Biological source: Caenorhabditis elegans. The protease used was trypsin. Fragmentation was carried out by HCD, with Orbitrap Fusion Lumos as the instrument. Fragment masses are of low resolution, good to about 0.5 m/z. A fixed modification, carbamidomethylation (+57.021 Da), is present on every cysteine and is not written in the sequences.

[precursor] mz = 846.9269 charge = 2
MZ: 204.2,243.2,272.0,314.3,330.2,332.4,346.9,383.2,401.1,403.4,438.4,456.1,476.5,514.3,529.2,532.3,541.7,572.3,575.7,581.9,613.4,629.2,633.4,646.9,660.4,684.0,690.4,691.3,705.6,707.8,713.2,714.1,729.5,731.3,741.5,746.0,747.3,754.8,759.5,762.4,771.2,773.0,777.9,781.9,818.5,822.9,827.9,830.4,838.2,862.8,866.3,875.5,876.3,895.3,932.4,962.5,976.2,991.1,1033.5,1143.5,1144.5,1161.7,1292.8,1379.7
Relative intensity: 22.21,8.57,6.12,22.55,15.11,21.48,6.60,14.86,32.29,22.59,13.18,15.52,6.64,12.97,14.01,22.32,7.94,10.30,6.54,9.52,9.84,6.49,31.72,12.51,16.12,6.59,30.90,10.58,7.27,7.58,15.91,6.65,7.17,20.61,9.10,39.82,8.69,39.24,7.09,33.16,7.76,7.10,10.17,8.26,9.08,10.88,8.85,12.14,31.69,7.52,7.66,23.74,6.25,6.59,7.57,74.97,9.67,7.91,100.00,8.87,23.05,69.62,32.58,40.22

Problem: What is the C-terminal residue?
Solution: K (lysine).

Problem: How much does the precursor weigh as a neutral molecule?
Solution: Taking the proton mass 1.00728 off the m/z and then multiplying by 2 gives 1691.839 Da.

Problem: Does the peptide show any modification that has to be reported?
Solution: No, nothing to report.

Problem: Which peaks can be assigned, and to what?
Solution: 204.2 is y2 +GK; 332.4 is y3 +K; 403.4 is y4 +A; 633.4 is y6 +TE; 762.4 is y7 +E; 875.5 is y8 +L; 438.4 is y8²⁺; 962.5 is y9 +S; 1033.5 is y10 +A; 1161.7 is y11 +Q; 1292.8 is y12 +M; 646.9 is y12²⁺; 1379.7 is y13 +S; 690.4 is y13²⁺; 754.8 is y14²⁺ +E; 314.3 is b3 +ALE; 401.1 is b4 +S; 660.4 is b6 +MQ; 731.3 is b7 +A; 818.5 is b8 +S; 383.2 is b4-H2O; 514.3 is b5-H2O; 532.3 is b5 or y5; 1143.5 is b11-H2O or y11-H2O; 1144.5 is b11-NH3 or y11-NH3; 838.2 is parent-H2O²⁺; 876.3 is y8 isotope

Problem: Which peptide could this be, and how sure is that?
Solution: ALESMQASLETEAKGK - high, 99%

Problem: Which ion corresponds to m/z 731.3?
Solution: The peak at m/z 731.3 belongs to b7, i.e. the first 7 residues (ALESMQA), charge 1+.

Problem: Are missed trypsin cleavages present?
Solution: Yes, 1: after K14.

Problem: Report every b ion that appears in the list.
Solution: b3, b4, b6, b7 and b8.